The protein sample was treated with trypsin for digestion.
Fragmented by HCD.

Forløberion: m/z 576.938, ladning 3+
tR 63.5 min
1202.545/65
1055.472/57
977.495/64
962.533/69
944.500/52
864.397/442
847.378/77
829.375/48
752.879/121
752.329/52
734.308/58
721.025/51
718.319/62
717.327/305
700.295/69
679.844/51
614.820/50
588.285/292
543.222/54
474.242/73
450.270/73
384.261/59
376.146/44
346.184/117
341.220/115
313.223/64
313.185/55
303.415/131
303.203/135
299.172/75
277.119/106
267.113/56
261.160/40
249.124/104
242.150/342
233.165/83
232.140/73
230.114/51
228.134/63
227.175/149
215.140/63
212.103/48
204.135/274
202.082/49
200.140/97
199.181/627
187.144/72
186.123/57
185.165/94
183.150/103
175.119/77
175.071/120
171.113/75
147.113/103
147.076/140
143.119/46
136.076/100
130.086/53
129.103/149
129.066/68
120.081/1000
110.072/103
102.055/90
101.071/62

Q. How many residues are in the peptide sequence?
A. Residues: 15.

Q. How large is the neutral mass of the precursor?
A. 1727.792 Da [(m/z − 1.00728) × 3].

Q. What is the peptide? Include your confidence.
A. SSNSFQTLFENQNGR
Match probability: 0.99

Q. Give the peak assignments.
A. 101.071 = imm. Q, 102.055 = imm. E, 120.081 = imm. F, 147.076 = a2, 175.071 = b2, 175.119 = y1, 232.140 = y2, 346.184 = y3, 376.146 = b4, 474.242 = y4, 588.285 = y5, 700.295 = y6-NH3, 717.327 = y6, 734.308 = b7-H2O, 752.329 = b7, 864.397 = y7